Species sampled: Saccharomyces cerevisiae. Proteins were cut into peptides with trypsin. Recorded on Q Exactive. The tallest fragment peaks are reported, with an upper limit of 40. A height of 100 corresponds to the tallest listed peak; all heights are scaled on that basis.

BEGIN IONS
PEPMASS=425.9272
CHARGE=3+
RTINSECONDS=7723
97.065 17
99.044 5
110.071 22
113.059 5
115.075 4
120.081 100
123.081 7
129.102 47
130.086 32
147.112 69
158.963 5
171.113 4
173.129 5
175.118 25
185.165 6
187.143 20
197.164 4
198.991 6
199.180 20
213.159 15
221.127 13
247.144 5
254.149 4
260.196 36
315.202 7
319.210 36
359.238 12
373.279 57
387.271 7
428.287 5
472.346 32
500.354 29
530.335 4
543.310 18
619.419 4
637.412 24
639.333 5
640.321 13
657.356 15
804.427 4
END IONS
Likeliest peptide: KVSLDNFVLLK 99%
Error: -0.0 ppm | Matched intensity: 65% | Bonds covered: 8 of 10 | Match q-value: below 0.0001 | Protein's organism: Saccharomyces cerevisiae | Observed mass: 1274.760 Da
Labelled peaks: 147.11 -> y1+; 260.20 -> y2+; 373.28 -> y3+; 187.14 -> y3++; 472.35 -> y4+; 619.42 -> y5+; 315.20 -> b3+; 428.29 -> b4+; 543.31 -> b5+; 657.36 -> b6+; 804.43 -> b7+; 129.10 -> y1-H2O+; 130.09 -> y1-NH3+; 640.32 -> b6-NH3+; 185.17 -> int. VL-CO; 213.16 -> int. VL; 247.14 -> int. FV; 120.08 -> Imm-F